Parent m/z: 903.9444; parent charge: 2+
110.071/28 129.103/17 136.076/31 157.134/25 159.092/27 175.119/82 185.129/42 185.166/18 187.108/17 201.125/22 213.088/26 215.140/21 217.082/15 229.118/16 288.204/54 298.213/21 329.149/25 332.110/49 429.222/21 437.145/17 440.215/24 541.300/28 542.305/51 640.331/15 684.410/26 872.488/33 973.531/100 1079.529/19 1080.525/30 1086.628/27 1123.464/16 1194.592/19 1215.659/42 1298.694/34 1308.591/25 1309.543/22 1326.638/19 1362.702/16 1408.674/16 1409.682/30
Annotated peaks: y1 +R (175.119), y2 +I (288.204), y6 (684.410), y8 +ST (872.488), y9 +T (973.531), y10 +I (1086.628), y11 +E (1215.659), y12 +M(ox) (1362.702), b2 +TD (217.082), b3 +D (332.110), y12-64 (1298.694), b13-64 (1326.638)
Interpretation: TDDIM(ox)EITSTGPLEIR
Est. probability: 0.99
Modifications: oxidation on M5; Chemical formula: C75H127N19O30S; Precursor error: +1.4 ppm; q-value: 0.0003; Source protein: Guanine nucleotide-binding protein-like 3 homolog (Ns1, Q8MT06); Position in protein: 462-477; Species: Drosophila melanogaster; Residues the ladder does not order: T1-D2, S9-T10, G11-E14

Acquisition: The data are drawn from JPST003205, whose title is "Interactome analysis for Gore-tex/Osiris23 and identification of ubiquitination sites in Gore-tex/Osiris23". The sample was prepared from Drosophila melanogaster. The study asks how the ER protein Gore-tex/Osiris23 (Gox) drives nanopore formation in Drosophila olfactory hair cuticle through ER-phagy and endocytosis. Affinity purification mass spectrometry of tagged Gox expressed in S2 cells was used to find interacting proteins, and a PTM analysis mapped Gox ubiquitination sites. Experimental condition: strain: Schneider 2 (S2) cells; material: cultured cells; medium: Sf-900II serum-free medium. Digestion was done with trypsin.